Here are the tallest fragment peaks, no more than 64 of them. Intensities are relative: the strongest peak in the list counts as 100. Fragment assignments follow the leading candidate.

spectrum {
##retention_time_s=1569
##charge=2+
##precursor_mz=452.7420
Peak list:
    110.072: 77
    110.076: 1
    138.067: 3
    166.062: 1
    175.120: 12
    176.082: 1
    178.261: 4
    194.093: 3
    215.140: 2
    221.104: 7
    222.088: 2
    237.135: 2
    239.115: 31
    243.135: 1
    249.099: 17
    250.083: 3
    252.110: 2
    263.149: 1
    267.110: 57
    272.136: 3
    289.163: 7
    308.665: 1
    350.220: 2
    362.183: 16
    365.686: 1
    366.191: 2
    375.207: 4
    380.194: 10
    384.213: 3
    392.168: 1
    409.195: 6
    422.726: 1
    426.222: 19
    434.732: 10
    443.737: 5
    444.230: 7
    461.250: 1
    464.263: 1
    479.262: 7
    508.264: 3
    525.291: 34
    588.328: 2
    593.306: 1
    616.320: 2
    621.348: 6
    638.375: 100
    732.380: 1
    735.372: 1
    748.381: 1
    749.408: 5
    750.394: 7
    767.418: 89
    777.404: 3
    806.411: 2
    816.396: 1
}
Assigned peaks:
  638.375 y5+
  767.418 y6+
  110.072 Imm-H
  267.110 b2+
  525.291 y4+
  239.115 a2+
  426.222 y3+
  249.099 b2-H2O+
  362.183 b3-H2O+
  175.120 y1+
  380.194 b3+
  750.394 y6-NH3+
  289.163 y2+
  444.230 precursor-NH3++
  479.262 b4+
  621.348 y5-NH3+
  409.195 y3-NH3+
  749.408 y6-H2O+
  443.737 precursor-H2O++
  375.207 y6-H2O++
  508.264 y4-NH3+
  272.136 y2-NH3+
  384.213 y6++
  350.220 IVH internal
  237.135 VH internal
  252.110 HN internal
  215.140 EI-CO internal
  616.320 b5+
  588.328 a5+
  365.686 b6++
  464.263 IVHN internal
  263.149 y4++
  308.665 b5++
  243.135 EI internal
  461.250 b4-H2O+
Call: HEIVHNR [confident, 99%]
PTMs: none
Formula: C38H61N15O11
Theoretical neutral mass: 903.4675 Da
Error: +2.2 ppm
Intensity explained: 92%
Bond coverage: 6 of 6
Protein match: 4-hydroxy-3-methylbut-2-enyl diphosphate reductase (ispH, B3PSB9)
Protein positions: 45-51
Organism: Rhizobium etli
Precursor neutral mass: 903.469 Da

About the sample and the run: The sample material stems from Rhizobium etli CFN 42. Experimental condition: strain: CFN42; material: free-living cells; setting: free-living culture; time: 6 h growth; medium: minimal medium with ammonium chloride and succinate. Proteins were digested with trypsin. Instrument: LTQ (fragmentation by HCD).